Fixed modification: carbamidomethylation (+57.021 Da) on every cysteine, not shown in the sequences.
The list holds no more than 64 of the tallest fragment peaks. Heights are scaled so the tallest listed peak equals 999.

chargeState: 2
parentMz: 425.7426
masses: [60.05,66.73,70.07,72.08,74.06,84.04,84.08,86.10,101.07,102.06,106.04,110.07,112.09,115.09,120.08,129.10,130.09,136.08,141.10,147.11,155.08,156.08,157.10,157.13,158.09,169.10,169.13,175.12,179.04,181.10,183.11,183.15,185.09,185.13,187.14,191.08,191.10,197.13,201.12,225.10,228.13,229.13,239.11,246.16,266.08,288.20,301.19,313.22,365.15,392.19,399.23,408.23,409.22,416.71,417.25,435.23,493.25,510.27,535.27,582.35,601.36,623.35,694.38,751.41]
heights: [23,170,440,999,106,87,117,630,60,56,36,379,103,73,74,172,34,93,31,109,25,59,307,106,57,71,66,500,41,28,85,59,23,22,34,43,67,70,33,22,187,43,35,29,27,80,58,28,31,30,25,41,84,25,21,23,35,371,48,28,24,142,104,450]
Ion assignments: {"imm. V": 72.08, "imm. T": 74.06, "imm. L/I": 86.10, "imm. R-NH3": 112.09, "a(2)": 129.10, "imm. Y": 136.08, "b(2)": 157.10, "internal AI-CO": 157.13, "y(1)-NH3": 158.09, "y(1)": 175.12, "internal AI": 185.13, "b(3)": 228.13, "y(2)-NH3": 229.13, "y(2)": 246.16, "y(3)-NH3": 392.19, "y(3)": 409.22, "y(4)": 510.27, "y(5)": 623.35, "y(6)": 694.38, "y(7)": 751.41}
Best match: VGAITYAR (99%)
Modifications: none
Calculated monoisotopic mass: 849.4709 Da
Explained intensity: 61%
Cleavages seen: 7 of 7
Protein match: CTP synthase (pyrG, A0ABY3ZAP3)
Protein positions: 370-377
Taxon: Streptomyces rimosus
Order taken from the database: none

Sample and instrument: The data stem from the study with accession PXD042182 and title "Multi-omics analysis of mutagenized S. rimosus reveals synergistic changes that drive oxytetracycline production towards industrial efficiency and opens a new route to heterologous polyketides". Organism of origin: Streptomyces rimosus subsp. rimosus. Experimental condition: material: cells. The digesting enzyme was trypsin. Instrument for these spectra: Q Exactive HF. The software merged each recognised isotope cluster into one peak at charge 1.